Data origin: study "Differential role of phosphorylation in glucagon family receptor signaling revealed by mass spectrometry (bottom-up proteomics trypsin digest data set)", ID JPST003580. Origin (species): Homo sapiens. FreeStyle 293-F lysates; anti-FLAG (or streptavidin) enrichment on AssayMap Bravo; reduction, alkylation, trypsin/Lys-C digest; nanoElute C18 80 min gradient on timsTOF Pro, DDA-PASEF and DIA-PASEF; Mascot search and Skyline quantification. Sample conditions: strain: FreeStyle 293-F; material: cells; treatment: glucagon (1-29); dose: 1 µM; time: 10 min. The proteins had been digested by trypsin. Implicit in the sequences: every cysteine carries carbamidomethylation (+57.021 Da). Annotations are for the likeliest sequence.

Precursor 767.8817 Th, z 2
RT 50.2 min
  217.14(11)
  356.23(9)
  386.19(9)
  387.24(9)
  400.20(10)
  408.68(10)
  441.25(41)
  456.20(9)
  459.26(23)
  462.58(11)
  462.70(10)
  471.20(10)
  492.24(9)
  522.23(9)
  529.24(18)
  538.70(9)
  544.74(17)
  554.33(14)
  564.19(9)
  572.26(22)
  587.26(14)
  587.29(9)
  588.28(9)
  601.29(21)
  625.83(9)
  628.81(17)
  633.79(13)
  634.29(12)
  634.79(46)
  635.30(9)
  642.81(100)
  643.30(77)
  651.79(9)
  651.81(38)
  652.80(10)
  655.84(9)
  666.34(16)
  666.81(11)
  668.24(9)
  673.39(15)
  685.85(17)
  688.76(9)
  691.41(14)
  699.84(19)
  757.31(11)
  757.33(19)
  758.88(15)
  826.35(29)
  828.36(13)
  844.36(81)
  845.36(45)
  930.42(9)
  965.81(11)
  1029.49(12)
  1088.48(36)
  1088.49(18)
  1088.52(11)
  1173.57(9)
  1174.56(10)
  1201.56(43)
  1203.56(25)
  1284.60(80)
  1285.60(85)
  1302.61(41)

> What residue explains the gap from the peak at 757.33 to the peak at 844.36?
The residue mass of serine (S) is 87.03, which matches the gap of 87.03.

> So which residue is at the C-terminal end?
T, that is, threonine.

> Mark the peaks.
| m/z | ion |
|---|---|
| 691.41 | y6 |
| 400.20 | b3 |
| 529.24 | b4 |
| 757.33 | b6 |
| 844.36 | b7 |
| 471.20 | b8++ |
| 1088.48 | b9 |
| 544.74 | b9++ |
| 1201.56 | b10 |
| 601.29 | b10++ |
| 1302.61 | b11 |
| 651.81 | b11++ |
| 673.39 | y6-H2O |
| 826.35 | b7-H2O |
| 462.70 | b8-NH3++ |
| 1284.60 | b11-H2O |
| 1285.60 | b11-NH3 |
| 642.81 | b11-H2O++ |
| 643.30 | b11-NH3++ |
| 699.84 | b12-NH3++ |
| 1173.57 | a10 |
| 758.88 | prec-H2O++ |
| 459.26 | internal PFLT |
| 1174.56 | a10 M+1 |

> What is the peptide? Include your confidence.
VHYENNSPFLTIT [0.99]

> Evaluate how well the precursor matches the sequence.
Since the calculated m/z is 767.8805, the error works out to +1.6 ppm.

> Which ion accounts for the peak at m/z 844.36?
The annotation at m/z 844.36 is b7, which stands for the first 7 residues (VHYENNS), charge 1+.

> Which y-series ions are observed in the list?
y6.

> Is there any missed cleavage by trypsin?
Zero missed sites.